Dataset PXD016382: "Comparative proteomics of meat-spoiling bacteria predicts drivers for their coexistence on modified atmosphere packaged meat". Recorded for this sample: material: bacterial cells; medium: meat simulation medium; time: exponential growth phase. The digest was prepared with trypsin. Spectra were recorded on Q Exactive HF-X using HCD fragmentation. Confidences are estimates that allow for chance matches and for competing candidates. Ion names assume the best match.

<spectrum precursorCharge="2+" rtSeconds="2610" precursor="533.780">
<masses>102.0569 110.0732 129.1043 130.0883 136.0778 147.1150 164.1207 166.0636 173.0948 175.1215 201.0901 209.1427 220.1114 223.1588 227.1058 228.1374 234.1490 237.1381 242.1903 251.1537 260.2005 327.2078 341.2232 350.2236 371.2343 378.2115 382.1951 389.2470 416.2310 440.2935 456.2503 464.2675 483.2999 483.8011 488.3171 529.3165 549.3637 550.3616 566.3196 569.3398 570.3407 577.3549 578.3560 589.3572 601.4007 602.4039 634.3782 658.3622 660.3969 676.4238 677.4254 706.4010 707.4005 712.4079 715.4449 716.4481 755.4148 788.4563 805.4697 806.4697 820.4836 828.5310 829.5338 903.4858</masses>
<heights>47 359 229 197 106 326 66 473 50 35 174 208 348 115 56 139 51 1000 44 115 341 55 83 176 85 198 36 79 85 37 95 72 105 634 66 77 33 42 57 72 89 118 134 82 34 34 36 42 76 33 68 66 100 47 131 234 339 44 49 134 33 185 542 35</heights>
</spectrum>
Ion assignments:
Imm-Y	136.0778
y5	589.3572
y6	660.3969
y7	788.4563
y8	903.4858
y1	175.1215
Candidate sequences:
- YDQAGLMLR (0.90)
Modifications: none
Elemental formula: C46H75N13O14S
Bond coverage: 5 of 8
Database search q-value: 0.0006
Measured neutral mass: 1065.545 Da
Residues the ladder does not order: G5-L8
Further peaks fit a co-eluting peptide: VHINIVEIK, 2+, precursor 532.83. Ions: y1 147.1150, b2 237.1381, y2 260.2005, b3 350.2236, y3 389.2470, b4 464.2675, y4 488.3171, b5 577.3549, y5 601.4007, b6 676.4238, y6 715.4449, b7 805.4697, y7 828.5310